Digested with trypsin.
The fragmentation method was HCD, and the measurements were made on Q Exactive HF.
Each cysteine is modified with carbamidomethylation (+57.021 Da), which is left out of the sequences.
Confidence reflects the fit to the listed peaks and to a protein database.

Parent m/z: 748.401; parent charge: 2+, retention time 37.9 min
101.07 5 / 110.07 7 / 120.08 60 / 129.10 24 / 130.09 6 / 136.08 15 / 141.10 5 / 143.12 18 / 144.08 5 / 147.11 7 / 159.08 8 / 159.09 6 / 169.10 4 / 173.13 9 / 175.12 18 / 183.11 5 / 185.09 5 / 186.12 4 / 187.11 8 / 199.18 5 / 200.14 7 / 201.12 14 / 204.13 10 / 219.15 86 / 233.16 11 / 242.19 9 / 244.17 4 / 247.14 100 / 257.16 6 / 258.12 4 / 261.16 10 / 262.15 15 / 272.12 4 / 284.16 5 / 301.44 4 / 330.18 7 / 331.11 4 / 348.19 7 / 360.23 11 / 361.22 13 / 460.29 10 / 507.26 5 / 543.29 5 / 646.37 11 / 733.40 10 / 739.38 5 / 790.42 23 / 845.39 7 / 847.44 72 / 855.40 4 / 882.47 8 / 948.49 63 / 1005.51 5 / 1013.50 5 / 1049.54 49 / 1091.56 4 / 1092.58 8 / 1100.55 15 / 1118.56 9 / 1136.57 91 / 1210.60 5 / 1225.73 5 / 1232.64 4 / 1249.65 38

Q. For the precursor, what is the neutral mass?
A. 1494.787 Da, where the mass equals 2 times (m/z − 1.00728).

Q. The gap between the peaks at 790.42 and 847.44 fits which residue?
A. It works out to 57.02, which fits glycine (G) (residue mass 57.02).

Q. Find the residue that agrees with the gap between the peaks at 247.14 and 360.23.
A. Gap of 113.09 observed, consistent with residue mass 113.08 for leucine or isoleucine (L/I).

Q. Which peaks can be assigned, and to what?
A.
| m/z | ion |
|---|---|
| 175.12 | y1 |
| 262.15 | y2 |
| 361.22 | y3 |
| 460.29 | y4 |
| 646.37 | y5 |
| 733.40 | y6 |
| 790.42 | y7 |
| 847.44 | y8 |
| 948.49 | y9 |
| 1049.54 | y10 |
| 1136.57 | y11 |
| 1249.65 | y12 |
| 247.14 | b2 |
| 360.23 | b3 |
| 1118.56 | y11-H2O |
| 219.15 | a2 |
| 159.08 | int. TG |
| 169.10 | int. VS-H2O |
| 173.13 | int. LS-CO |
| 183.11 | int. LS-H2O |
| 187.11 | int. VS |
| 201.12 | int. LS |
| 233.16 | int. FL-CO |
| 261.16 | int. FL |
| 330.18 | int. FLS-H2O |
| 348.19 | int. FLS |
| 120.08 | immonium F |
| 159.09 | immonium W |

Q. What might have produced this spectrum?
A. VFLSTTGGSWVVSR, probability 0.99

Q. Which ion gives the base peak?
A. m/z 247.14 represents b2, namely the first 2 residues (VF), charge 1+.

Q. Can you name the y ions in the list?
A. y1, y2, y3, y4, y5, y6, y7, y8, y9, y10, y11 and y12.

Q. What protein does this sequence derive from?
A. Dimethylaniline monooxygenase [N-oxide-forming] (FMO1, A0A3Q2H2F7), residues 210 to 223.

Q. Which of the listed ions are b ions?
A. b2 and b3.